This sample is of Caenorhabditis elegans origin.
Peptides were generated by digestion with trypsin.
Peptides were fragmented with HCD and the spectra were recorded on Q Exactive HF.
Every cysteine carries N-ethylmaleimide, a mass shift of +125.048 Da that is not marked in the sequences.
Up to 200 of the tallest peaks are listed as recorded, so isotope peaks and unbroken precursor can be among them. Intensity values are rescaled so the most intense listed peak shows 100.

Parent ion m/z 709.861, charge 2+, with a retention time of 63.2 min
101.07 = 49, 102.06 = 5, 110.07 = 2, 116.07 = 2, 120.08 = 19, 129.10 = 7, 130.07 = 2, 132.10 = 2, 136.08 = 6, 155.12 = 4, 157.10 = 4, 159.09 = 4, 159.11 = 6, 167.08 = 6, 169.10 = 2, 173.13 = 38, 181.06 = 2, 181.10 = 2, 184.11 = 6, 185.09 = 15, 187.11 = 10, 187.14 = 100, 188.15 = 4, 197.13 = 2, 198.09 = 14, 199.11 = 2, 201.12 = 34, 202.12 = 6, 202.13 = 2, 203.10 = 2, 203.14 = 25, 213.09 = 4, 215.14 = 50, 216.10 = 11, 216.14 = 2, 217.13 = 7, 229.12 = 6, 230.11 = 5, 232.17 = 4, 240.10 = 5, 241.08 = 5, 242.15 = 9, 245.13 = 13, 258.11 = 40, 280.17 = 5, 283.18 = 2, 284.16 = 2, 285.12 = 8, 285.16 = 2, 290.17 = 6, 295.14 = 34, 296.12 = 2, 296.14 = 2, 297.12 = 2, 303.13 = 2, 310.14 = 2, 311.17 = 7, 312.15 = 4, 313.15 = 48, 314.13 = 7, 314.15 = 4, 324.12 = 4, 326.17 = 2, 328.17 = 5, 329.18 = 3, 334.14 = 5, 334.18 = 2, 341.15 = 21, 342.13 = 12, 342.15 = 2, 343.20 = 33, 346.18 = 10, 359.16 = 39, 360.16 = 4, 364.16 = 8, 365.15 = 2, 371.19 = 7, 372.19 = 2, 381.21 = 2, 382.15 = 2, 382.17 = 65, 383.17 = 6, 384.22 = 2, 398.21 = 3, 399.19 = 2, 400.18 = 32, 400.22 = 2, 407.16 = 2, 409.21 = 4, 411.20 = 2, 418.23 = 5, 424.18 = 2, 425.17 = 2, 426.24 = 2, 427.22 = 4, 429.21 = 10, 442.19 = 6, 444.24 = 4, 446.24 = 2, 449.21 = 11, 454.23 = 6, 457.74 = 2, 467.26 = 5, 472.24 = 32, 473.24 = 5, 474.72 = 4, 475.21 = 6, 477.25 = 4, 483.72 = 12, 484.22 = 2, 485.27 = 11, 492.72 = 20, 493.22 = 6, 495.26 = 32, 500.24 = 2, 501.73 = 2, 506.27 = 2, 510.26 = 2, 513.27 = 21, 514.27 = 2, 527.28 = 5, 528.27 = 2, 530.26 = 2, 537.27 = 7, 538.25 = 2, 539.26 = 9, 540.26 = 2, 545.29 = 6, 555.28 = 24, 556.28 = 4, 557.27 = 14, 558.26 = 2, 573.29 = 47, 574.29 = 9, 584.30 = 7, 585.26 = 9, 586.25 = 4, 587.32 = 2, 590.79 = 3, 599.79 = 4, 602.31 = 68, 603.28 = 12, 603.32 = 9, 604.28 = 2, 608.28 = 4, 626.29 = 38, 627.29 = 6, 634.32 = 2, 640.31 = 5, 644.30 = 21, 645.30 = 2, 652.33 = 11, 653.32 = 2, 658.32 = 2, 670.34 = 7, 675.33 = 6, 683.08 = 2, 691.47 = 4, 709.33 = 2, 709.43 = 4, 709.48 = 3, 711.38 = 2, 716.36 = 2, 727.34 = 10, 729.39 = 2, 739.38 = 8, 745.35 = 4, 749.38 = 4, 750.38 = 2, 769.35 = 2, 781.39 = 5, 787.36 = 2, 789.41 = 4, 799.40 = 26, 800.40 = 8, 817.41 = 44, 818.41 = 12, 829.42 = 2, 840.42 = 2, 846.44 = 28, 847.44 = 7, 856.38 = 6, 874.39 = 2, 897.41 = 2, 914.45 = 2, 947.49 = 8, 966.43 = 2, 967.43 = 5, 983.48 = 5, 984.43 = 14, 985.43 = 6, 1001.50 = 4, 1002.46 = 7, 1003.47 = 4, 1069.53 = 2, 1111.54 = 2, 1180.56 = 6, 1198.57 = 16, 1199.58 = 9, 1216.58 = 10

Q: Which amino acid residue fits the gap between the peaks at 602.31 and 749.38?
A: The gap amounts to 147.07; the matching residue is phenylalanine (F) at residue mass 147.07.

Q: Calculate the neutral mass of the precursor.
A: The m/z less the proton mass (1.00728), all multiplied by 2, is 1417.707 Da.

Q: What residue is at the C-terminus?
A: The residue is alanine (A).

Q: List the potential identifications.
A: TIQETPFPSQSIA (99%)

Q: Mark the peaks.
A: 203.14 y2 | 290.17 y3 | 418.23 y4 | 602.31 y6 | 749.38 y7 | 846.44 y8 | 947.49 y9 | 215.14 b2 | 343.20 b3 | 472.24 b4 | 573.29 b5 | 670.34 b6 | 817.41 b7 | 914.45 b8 | 1001.50 b9 | 1216.58 b11 | 400.22 y4-H2O | 584.30 y6-H2O | 197.13 b2-H2O | 326.17 b3-NH3 | 454.23 b4-H2O | 555.28 b5-H2O | 652.33 b6-H2O | 799.40 b7-H2O | 983.48 b9-H2O | 1111.54 b10-H2O | 1198.57 b11-H2O | 187.14 a2 | 444.24 a4 | 545.29 a5 | 789.41 a7 | 285.12 internal SQS-H2O | 295.14 internal PSQ-H2O | 303.13 internal SQS | 311.17 internal QSI-H2O | 313.15 internal PSQ | 328.17 internal TPF-H2O | 329.18 internal QSI | 341.15 internal QET-H2O | 346.18 internal TPF | 359.16 internal QET | 371.19 internal IQE | 400.18 internal PSQS | 429.21 internal PFPS | 513.27 internal PSQSI | 557.27 internal PFPSQ | 644.30 internal PFPSQS | 101.07 Q immonium | 102.06 E immonium | 120.08 F immonium | 188.15 a2 isotope | 216.14 b2 isotope | 296.14 internal PSQ-H2O isotope | 314.15 internal PSQ isotope | 342.15 internal QET-H2O isotope | 360.16 internal QET isotope | 473.24 b4 isotope | 514.27 internal PSQSI isotope | 556.28 b5-H2O isotope | 574.29 b5 isotope | 603.32 y6 isotope | 645.30 internal PFPSQS isotope | 750.38 y7 isotope | 800.40 b7-H2O isotope | 818.41 b7 isotope | 847.44 y8 isotope | 1199.58 b11-H2O isotope

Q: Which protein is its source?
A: Vitellogenin-2 (vit-2, P05690), residues 425 to 437.